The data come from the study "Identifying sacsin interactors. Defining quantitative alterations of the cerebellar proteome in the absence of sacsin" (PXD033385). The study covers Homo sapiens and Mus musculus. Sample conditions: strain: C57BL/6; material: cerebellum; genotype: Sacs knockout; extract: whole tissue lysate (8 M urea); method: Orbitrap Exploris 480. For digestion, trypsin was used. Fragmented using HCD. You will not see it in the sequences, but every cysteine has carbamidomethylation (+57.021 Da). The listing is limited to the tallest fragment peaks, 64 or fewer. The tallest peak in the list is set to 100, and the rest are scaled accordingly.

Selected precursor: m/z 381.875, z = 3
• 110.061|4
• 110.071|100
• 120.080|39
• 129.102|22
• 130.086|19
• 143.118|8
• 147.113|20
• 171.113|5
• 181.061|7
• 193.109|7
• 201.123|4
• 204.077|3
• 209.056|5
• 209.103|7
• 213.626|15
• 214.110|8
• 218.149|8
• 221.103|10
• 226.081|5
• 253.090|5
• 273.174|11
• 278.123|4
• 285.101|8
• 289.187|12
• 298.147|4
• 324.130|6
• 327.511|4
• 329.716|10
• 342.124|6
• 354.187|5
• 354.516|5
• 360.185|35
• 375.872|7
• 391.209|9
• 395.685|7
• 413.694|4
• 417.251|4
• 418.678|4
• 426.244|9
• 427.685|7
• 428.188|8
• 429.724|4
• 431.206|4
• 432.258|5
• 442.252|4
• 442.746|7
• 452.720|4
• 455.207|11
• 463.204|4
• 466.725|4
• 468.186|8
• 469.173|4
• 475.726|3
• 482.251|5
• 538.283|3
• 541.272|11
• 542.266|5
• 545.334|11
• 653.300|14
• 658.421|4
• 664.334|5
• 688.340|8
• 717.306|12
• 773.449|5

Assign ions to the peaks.
129.102 [y1-H2O], 130.086 [y1-NH3], 147.113 [y1], 226.081 [b2-NH3], 273.174 [y4(2+)], 329.716 [y5(2+)], 375.872 [precursor-H2O(3+)], 432.258 [y3], 442.252 [y7-H2O(2+)], 442.746 [y7-NH3(2+)], 468.186 [b4-H2O], 469.173 [b4-NH3], 545.334 [y4], 658.421 [y5], 773.449 [y6]

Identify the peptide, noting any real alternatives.
QNQDILREK
Match confidence: confident, 99%
Probably mixed in: HM[+15.9949]GLFDHAAK, 3+, precursor 381.52. Ions: 218.149 [y2], 285.101 [b2], 289.187 [y3], 342.124 [b3], 426.244 [y4], 455.207 [b4], 541.272 [y5], 688.340 [y6], 717.306 [b6]